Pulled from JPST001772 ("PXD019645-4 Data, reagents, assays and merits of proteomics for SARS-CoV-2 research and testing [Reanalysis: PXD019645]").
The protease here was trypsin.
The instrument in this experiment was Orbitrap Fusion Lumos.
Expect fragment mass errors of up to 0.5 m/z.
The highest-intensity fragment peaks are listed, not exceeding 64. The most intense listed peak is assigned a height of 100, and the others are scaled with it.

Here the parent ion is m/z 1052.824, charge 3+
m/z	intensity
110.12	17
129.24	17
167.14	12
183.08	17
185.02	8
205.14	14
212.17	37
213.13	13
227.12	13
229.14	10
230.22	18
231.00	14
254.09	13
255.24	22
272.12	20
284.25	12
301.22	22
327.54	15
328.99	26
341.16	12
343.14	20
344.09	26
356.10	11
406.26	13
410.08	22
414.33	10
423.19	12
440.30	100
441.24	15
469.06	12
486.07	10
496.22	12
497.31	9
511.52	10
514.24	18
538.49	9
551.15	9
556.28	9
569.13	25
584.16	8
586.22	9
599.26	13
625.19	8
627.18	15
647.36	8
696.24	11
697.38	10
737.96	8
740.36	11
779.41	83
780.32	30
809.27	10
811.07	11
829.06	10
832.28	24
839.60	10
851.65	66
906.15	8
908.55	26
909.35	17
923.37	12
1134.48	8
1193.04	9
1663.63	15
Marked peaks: 272.12 is y2 | 343.14 is y3 | 440.30 is y4 | 569.13 is y5 | 779.41 is y7 | 908.55 is y8 | 1134.48 is y10 | 851.65 is y16++ | 344.09 is b3 | 514.24 is b5 | 627.18 is b6 | 740.36 is b7 | 254.09 is y2-H2O | 423.19 is y4-NH3 | 496.22 is b5-H2O | 599.26 is a6 | 110.12 is imm(H) | 441.24 is y4 isotope | 780.32 is y7 isotope | 909.35 is y8 isotope
Best candidate: DDLLGLLHC[Carbamidomethyl]EEC[Carbamidomethyl]PPSQTGPEEPLEPAPR
Confidence: 0.99
Mods: carbamidomethylation on C9 and carbamidomethylation on C12
Monoisotopic mass: 3155.4540 Da
Share of listed intensity explained: 49%
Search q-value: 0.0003
Precursor neutral mass: 3155.450 Da
Residues the ladder does not order: D1-L3, L4-G5, H8-C12, P13-G18, P19-E20, P22-L23, P27-R28